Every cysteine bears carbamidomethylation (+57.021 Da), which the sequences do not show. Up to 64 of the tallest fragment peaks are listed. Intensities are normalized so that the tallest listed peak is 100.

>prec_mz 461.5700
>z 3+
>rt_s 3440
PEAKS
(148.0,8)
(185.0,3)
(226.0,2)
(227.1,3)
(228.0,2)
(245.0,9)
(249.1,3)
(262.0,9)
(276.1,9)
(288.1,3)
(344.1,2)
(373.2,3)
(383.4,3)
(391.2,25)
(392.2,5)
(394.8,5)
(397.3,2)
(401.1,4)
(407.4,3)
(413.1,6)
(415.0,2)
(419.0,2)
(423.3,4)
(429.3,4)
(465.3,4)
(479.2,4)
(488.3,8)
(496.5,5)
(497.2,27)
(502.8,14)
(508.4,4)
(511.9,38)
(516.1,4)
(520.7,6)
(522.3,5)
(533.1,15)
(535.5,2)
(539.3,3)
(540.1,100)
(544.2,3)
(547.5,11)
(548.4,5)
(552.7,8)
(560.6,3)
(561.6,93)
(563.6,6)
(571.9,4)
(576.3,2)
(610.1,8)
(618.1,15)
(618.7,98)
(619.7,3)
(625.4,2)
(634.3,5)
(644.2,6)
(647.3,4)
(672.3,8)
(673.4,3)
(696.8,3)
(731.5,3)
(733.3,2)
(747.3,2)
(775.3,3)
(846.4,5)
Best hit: FKDPKTASFVNE
ID confidence: confident
Runners-up: none close
Mods: none; Formula: C63H95N15O20; Precursor error: +0.3 ppm; Intensity explained: 38%; Bonds covered: 5 of 11; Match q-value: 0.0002; Organism: Schizosaccharomyces pombe; Measured neutral mass: 1381.688 Da; Residues whose order the peaks leave open: F1-K2, P4-F9
Peak identities: [(148.0, "y1"), (245.0, "y2-NH3 or b4++"), (262.0, "y2"), (276.1, "b2"), (391.2, "b3"), (392.2, "b3 isotope"), (497.2, "y9++"), (502.8, "b9-H2O++"), (511.9, "b9++"), (561.6, "b10++"), (618.1, "y11++ or b11++")]

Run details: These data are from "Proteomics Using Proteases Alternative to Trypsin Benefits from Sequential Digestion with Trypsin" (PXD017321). The biological source of the sample is Schizosaccharomyces pombe OY26. Conditions of this sample: strain: oy26; material: whole cell lysate; extract: in-gel digest with GluC. Cleaved with Glu-C. Acquisition: CID on LTQ Orbitrap Elite. Fragment m/z values are accurate only to about 0.5.